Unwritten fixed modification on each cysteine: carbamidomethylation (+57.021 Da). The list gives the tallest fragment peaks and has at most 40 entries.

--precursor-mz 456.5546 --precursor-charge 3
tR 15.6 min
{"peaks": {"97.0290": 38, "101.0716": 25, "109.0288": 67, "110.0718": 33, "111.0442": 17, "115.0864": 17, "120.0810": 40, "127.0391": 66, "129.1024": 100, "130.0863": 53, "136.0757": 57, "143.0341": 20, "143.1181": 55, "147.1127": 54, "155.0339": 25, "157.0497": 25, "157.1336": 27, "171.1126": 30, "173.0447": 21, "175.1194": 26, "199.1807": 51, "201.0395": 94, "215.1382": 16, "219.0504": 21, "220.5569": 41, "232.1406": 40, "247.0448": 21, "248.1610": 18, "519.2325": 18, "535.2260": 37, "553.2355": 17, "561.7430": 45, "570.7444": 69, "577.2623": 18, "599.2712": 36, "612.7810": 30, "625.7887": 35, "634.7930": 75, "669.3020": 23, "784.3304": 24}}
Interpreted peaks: 147.1127 is y1 +K, 599.2712 is y11²⁺, 634.7930 is y12²⁺ +A, 171.1126 is b2 +VA, 129.1024 is y1-H2O, 130.0863 is y1-NH3, 625.7887 is y12-H2O²⁺, 143.1181 is a2, 101.0716 is Q immonium
Candidates, best first:
  VALTAQTGEQPSK, carrying a calcium ion in place of two protons (+37.947 Da) at an undetermined site - 40%

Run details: Protein digestion was performed with trypsin. The mass spectrometer used was Q Exactive HF, with HCD as the fragmentation method.